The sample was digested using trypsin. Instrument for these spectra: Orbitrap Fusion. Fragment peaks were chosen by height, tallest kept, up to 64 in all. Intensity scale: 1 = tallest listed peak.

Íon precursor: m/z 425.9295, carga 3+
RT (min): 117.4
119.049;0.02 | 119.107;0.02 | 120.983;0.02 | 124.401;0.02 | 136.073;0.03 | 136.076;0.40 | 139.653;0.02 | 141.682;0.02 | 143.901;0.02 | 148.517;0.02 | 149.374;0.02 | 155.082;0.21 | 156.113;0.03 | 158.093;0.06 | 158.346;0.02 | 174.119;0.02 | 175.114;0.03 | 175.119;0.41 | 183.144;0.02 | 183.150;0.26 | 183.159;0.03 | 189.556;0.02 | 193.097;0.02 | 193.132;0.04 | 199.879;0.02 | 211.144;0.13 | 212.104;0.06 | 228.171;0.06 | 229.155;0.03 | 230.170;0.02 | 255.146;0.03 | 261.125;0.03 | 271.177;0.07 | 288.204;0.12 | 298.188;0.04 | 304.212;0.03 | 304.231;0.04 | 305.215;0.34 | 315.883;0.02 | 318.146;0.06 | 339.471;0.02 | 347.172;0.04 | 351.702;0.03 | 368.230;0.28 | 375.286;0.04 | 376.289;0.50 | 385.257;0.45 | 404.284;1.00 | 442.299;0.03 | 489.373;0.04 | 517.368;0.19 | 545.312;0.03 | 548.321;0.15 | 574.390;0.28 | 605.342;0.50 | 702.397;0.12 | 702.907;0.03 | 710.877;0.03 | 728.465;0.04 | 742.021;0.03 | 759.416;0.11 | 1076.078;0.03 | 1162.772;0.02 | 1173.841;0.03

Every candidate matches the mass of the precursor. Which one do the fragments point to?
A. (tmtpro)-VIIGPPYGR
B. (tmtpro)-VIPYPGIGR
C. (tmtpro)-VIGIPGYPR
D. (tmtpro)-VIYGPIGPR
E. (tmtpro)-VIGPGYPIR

Option E: (tmtpro)-VIGPGYPIR.

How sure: 0.99
Annotated peaks:
136.076: imm Y
155.082: int GP
158.093: y1-NH3+
175.119: y1+
183.150: int PI-CO
193.132: y3++
211.144: int PI
212.104: int GPG
261.125: int YP
271.177: y2-NH3+
288.204: y2+
305.215: whole tag
318.146: int PGY
351.702: y6++
368.230: y3-NH3+
376.289: a1+
385.257: y3+
404.284: b1+
489.373: a2+
517.368: b2+
548.321: y4+
574.390: b3+
605.342: y5+
702.397: y6+
728.465: b5+
759.416: y7+